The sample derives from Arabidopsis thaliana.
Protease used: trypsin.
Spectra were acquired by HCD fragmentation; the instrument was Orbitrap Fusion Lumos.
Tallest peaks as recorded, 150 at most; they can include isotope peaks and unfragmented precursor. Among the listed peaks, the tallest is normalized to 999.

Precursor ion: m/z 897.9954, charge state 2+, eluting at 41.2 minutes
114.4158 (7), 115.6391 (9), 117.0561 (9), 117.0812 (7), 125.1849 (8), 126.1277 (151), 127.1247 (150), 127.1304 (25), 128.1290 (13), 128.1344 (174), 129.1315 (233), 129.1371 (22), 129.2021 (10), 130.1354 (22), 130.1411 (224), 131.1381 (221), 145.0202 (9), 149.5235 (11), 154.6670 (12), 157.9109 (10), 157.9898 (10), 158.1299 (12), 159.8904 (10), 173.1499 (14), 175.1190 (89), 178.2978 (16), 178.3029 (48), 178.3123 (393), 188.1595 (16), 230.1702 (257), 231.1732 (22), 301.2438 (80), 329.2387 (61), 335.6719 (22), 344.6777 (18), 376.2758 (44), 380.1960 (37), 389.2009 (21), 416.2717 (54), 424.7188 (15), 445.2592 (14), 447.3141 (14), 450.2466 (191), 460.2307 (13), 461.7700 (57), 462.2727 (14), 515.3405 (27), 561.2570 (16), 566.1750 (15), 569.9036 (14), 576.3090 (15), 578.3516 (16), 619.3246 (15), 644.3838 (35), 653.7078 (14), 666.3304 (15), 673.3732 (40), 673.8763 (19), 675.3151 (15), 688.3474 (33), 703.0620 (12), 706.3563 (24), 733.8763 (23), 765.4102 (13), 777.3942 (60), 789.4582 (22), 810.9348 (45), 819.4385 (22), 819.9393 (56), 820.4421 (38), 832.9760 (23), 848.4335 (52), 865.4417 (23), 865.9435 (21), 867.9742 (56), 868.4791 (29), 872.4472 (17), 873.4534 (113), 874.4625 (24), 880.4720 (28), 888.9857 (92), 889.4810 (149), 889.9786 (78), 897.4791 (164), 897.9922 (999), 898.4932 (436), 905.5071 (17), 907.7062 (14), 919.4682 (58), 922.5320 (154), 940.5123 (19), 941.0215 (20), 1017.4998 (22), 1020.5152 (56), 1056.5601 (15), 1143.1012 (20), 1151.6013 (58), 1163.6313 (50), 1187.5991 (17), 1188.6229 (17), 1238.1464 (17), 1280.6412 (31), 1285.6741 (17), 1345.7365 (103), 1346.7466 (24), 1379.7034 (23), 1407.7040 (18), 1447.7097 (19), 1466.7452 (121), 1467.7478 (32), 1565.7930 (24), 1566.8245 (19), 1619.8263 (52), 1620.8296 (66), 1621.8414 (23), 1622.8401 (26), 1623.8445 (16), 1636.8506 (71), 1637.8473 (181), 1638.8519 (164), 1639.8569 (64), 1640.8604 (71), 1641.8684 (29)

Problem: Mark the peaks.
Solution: 175.1190: y1 +R, 450.2466: y3 +FQ, 922.5320: y5 +K[TMT6plex]D, 461.7700: y5^2+, 1151.6013: y7 +ND, 576.3090: y7^2+, 1280.6412: y8 +E, 1379.7034: y9 +V, 1466.7452: y10 +S, 733.8763: y10^2+, 329.2387: b1 +[TMT6plex]-V, 416.2717: b2 +S, 515.3405: b3 +V, 644.3838: b4 +E, 873.4534: b6 +ND, 1345.7365: b8 +K[TMT6plex]D, 673.3732: b8^2+, 810.9348: b10^2+ +FQ, 905.5071: y5-NH3, 301.2438: a1, 888.9857: precursor-H2O^2+, 889.4810: precursor-NH3^2+, 897.9922: precursor^2+, 230.1702: cleaved tag, 126.1277: reporter, 127.1247: reporter, 127.1304: reporter, 128.1290: reporter, 128.1344: reporter, 129.1315: reporter, 129.1371: reporter, 130.1354: reporter, 130.1411: reporter, 131.1381: reporter, 231.1732: cleaved tag M+1, 462.2727: y5^2+ M+1, 673.8763: b8^2+ M+1, 874.4625: b6 M+1, 889.9786: precursor-NH3^2+ M+1, 898.4932: precursor^2+ M+1, 1346.7466: b8 M+1, 1467.7478: y10 M+1

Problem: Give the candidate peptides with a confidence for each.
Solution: [TMT6plex]-VSVENDK[TMT6plex]DFQR, very strong, 99%

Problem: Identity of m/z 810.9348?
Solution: Assignment for m/z 810.9348: b10^2+, i.e. the first 10 residues (VSVENDKDFQ), charge 2+.

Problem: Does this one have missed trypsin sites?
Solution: The sequence shows 1: after K7.